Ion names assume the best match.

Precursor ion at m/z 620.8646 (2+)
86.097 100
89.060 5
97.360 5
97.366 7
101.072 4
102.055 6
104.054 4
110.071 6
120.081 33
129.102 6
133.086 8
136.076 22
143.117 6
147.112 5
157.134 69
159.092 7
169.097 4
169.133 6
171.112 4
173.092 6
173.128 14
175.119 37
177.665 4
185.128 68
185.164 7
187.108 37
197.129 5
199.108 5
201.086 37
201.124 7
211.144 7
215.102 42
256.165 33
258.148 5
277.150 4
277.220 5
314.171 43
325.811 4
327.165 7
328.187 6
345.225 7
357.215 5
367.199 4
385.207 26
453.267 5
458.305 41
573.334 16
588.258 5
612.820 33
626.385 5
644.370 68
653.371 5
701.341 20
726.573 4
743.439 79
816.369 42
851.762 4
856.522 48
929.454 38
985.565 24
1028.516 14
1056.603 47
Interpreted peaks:
86.10  imm L/I
102.06  imm E
143.12  internal VA-CO
157.13  a2
171.11  internal VA
173.09  internal AE-CO
175.12  y1
185.13  b2
201.09  internal AE
256.17  b3
314.17  internal LAE
345.23  y3
357.22  a4
367.20  b4-H2O
385.21  b4
458.31  y4
573.33  y5
644.37  y6
743.44  y7
856.52  y8
985.57  y9
1056.60  y10
Sequences that fit: {"ALAELVADLGIR": "99%"}
Formula: C55H97N15O17; Monoisotopic mass: 1239.7187 Da; Precursor error: -3.3 ppm; Share of listed intensity explained: 63%; Bonds covered: 9 of 11; Precursor neutral mass: 1239.715 Da; Residues whose order the peaks leave open: A1-L2, G10-I11

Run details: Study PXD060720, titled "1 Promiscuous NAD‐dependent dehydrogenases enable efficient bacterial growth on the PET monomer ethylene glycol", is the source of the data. organism=Paracoccus denitrificans SD1. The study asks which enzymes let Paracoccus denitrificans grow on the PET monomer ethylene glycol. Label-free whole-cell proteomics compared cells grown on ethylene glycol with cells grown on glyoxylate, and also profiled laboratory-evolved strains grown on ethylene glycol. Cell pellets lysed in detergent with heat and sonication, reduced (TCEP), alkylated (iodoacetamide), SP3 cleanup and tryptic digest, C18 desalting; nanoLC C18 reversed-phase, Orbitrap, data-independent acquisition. Sample conditions: material: cells. The protein sample was treated with trypsin for digestion. Setup: Orbitrap Exploris 480, HCD.